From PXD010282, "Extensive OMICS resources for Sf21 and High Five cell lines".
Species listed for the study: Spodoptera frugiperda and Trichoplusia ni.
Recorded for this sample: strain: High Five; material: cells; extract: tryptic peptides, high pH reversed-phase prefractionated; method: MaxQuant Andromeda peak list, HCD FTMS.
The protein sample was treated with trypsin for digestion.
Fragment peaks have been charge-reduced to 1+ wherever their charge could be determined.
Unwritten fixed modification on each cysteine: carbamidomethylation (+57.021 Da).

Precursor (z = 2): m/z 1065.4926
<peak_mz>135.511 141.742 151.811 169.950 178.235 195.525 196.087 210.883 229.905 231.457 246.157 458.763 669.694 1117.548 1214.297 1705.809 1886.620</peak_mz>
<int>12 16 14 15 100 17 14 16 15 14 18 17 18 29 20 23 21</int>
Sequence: NYFESTDGVVWVVDSADAR
Posterior probability: 60%
Other possibilities: none found
Fragment ions: y2 +AR = 246.157; y10 = 1117.548; y16 = 1705.809